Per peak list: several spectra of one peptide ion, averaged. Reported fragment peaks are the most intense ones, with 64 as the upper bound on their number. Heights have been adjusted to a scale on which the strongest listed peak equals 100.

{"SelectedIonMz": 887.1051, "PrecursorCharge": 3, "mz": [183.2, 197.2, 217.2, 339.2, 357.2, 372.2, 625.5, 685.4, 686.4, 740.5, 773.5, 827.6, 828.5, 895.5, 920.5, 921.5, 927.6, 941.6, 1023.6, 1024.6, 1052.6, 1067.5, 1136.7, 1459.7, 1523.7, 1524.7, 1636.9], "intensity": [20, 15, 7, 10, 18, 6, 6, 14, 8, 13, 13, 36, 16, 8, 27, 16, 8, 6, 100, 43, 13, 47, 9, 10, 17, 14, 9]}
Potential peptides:
1) RAEPFDGM(+15.99)FPLMDLPVAASSQVHK (confidence 90%)
Modifications: oxidation on M8 | Calculated mass: 2658.2934 Da | Share of listed intensity explained: 78% | Order taken from the database: R1-E3, P4-G7, P10-D13, P15-V16, S19-K24
Annotation: 339.2 is b3-H2O; 357.2 is b3; 685.4 is y6; 686.4 is y6+i; 773.5 is b7; 827.6 is y8; 828.5 is y8+i; 920.5 is b8; 921.5 is b8+i; 1023.6 is y10; 1024.6 is y10+i; 1067.5 is b9; 1136.7 is y11; 1523.7 is b13; 1524.7 is b13+i; 1636.9 is b14

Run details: The sample was taken from Zea mays. Which fragmentation method? HCD. Fragment masses are of low resolution, good to about 0.5 m/z.